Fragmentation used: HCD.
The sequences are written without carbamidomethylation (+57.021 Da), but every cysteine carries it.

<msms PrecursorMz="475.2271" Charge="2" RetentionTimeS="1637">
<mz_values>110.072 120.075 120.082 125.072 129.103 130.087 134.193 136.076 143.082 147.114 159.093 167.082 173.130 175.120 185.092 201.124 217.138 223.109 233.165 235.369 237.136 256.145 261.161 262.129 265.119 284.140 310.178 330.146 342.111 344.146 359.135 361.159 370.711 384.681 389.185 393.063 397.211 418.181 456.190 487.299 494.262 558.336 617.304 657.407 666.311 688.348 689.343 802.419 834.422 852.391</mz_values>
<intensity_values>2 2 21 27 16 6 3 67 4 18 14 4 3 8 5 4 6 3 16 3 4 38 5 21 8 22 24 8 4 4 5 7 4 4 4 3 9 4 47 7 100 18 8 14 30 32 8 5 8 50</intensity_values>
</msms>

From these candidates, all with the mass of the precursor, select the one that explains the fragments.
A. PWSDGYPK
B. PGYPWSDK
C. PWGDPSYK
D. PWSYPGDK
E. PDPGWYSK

Pick C, PWGDPSYK. Matched b and y ion counts: 4 for A, 2 for B, 8 for C, 4 for D and 3 for E.

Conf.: 99%
Fragment assignments:
129.103  y1-18
130.087  y1-17
136.076  imm. Y
147.114  y1
159.093  imm. W
167.082  internal PS-18
185.092  internal PS
256.145  a2
284.140  b2
310.178  y2
359.135  internal WGD
397.211  y3
456.190  b4
494.262  y4
666.311  y6
852.391  y7